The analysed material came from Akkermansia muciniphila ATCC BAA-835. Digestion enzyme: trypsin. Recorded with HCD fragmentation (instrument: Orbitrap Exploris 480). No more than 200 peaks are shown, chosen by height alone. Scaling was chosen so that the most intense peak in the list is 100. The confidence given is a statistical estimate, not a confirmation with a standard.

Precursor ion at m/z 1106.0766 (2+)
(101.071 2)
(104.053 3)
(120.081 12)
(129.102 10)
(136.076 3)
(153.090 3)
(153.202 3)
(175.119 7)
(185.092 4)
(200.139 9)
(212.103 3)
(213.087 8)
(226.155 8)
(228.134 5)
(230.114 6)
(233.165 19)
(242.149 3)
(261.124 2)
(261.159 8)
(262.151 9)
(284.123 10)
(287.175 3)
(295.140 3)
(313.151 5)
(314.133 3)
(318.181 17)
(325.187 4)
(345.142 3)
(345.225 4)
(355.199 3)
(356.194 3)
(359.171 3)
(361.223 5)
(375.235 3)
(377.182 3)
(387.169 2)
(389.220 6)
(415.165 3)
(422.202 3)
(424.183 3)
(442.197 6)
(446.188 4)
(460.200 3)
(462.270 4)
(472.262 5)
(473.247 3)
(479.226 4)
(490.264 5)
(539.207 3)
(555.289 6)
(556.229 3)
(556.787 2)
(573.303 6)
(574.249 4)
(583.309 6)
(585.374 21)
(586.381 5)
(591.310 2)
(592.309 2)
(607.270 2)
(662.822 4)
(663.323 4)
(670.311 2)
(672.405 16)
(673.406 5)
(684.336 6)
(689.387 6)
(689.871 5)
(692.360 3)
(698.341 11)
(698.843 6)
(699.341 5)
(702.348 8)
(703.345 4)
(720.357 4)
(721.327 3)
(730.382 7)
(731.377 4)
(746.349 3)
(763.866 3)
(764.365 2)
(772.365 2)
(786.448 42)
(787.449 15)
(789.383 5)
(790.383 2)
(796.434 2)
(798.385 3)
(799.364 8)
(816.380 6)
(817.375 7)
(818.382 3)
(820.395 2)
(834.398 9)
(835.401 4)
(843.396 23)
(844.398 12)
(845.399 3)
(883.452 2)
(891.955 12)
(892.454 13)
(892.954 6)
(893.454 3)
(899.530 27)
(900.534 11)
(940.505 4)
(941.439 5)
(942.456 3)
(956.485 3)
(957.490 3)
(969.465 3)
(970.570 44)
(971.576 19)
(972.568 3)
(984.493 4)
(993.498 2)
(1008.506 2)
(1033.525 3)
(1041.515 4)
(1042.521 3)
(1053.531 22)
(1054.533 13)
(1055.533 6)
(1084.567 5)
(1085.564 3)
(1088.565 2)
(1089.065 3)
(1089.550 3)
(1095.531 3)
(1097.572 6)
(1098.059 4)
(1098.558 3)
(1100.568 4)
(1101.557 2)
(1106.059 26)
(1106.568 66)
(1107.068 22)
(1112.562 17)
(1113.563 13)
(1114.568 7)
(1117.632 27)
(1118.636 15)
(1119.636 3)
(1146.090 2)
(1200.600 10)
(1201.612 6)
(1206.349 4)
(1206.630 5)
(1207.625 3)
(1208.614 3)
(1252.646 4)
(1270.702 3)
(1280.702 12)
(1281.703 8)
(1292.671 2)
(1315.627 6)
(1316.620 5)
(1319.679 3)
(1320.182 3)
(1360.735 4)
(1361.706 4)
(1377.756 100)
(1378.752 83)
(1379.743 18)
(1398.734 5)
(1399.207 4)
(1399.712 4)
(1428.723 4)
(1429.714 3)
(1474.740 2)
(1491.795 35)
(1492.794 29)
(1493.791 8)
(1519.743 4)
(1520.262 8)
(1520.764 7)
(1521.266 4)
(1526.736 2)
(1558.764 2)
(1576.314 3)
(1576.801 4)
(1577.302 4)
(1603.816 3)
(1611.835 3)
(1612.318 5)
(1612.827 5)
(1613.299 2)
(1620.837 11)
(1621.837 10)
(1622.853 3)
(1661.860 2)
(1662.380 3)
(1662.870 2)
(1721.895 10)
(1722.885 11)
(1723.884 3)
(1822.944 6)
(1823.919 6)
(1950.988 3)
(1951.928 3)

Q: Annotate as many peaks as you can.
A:
* 120.08 = imm. F
* 136.08 = imm. Y
* 175.12 = y1
* 185.09 = int SP
* 200.14 = int IN-CO
* 212.10 = int NP
* 228.13 = int IN
* 230.11 = int GAT
* 233.17 = a2
* 242.15 = int IGA
* 261.12 = int PY
* 261.16 = b2
* 262.15 = y2
* 318.18 = b3
* 345.14 = int TEN
* 361.22 = a4
* 375.24 = y3
* 389.22 = b4
* 442.20 = int TENP
* 446.19 = int TTEN
* 462.27 = a5
* 479.23 = int PYFA
* 490.26 = b5
* 573.30 = b6-H2O
* 585.37 = y5
* 586.38 = y5 iso1
* 591.31 = b6
* 592.31 = int PYFAI
* 672.41 = y6
* 673.41 = y6 iso1
* 689.39 = y12++
* 692.36 = a7
* 702.35 = b7-H2O
* 703.35 = b7-H2O iso1
* 720.36 = b7
* 786.45 = y7
* 787.45 = y7 iso1
* 816.38 = b8-H2O
* 817.38 = b8-NH3
* 818.38 = b8-NH3 iso1
* 834.40 = b8
* 835.40 = b8 iso1
* 899.53 = y8
* 900.53 = y8 iso1
* 970.57 = y9
* 971.58 = y9 iso1
* 1097.57 = prec-NH3++
* 1117.63 = y10
* 1118.64 = y10 iso1
* 1119.64 = y10 iso2
* 1280.70 = y11
* 1281.70 = y11 iso1
* 1360.74 = y12-NH3
* 1377.76 = y12
* 1378.75 = y12 iso1
* 1491.80 = y13
* 1492.79 = y13 iso1
* 1493.79 = y13 iso2
* 1603.82 = y14-NH3
* 1620.84 = y14
* 1621.84 = y14 iso1
* 1622.85 = y14 iso2
* 1721.90 = y15
* 1722.89 = y15 iso1
* 1723.88 = y15 iso2
* 1822.94 = y16
* 1950.99 = y18

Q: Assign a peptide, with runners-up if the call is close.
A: FIGATTENPYFAINSPLLSR
Confidence: almost certain, 99%

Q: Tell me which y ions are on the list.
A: y1, y2, y3, y5, y6, y7, y8, y9, y10, y11, y12, y13, y14, y15, y16 and y18.

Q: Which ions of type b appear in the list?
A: b2, b3, b4, b5, b6, b7 and b8.